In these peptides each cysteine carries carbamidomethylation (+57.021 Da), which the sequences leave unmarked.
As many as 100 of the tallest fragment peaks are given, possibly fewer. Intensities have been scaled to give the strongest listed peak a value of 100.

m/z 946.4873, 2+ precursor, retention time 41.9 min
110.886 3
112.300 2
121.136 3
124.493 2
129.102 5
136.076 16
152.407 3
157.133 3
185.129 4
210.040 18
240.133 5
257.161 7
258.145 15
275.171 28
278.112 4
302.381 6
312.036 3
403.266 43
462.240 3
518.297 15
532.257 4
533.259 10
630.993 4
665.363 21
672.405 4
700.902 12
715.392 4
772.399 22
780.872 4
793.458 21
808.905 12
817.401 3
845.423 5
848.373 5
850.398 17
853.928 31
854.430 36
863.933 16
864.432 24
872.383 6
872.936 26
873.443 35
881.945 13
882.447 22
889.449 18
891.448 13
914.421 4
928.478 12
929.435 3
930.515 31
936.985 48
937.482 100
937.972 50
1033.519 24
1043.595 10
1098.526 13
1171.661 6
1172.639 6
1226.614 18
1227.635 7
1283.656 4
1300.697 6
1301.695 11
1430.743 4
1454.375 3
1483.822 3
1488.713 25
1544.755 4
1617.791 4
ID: LAYNEEQIHKFDKQK as its M+1 isotope
Estimated confidence: 0.90
Modifications: none; Species: Homo sapiens; Residues whose order the peaks leave open: none
Marked peaks:
- 129.102: y1-18
- 136.076: Imm-Y
- 157.133: a2
- 185.129: b2
- 257.161: y2-18
- 258.145: y2-17
- 275.171: y2
- 278.112: internal YN
- 403.266: y3
- 462.240: b4
- 518.297: y4
- 665.363: y5
- 772.399: y12(2+)
- 793.458: y6
- 808.905: b13(2+)
- 845.423: y13-17(2+)
- 848.373: b7
- 853.928: y13(2+)
- 854.430: y13(2+) M+1
- 863.933: b14-18(2+)
- 864.432: b14-17(2+)
- 872.936: b14(2+)
- 873.443: b14(2+) M+1
- 889.449: y14(2+)
- 930.515: y7
- 936.985: parent-18(2+)
- 937.482: parent-17(2+)
- 1043.595: y8
- 1098.526: b9
- 1171.661: y9
- 1226.614: b10
- 1300.697: y10
- 1301.695: y10 M+1
- 1488.713: b12

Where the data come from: The sample was taken from Homo sapiens. The study examines how HER2-positive BT-474 breast cancer cells respond to the kinase inhibitor lapatinib and how kinome reprogramming and signalling rewiring arise in an established lapatinib-resistant cell line model. Proteome, kinome and phosphoproteome were profiled by mass spectrometry in three biological replicates. Sample conditions: material: cultured breast cancer cells; fraction: 01. The digestion used trypsin. Fragmentation was carried out by HCD.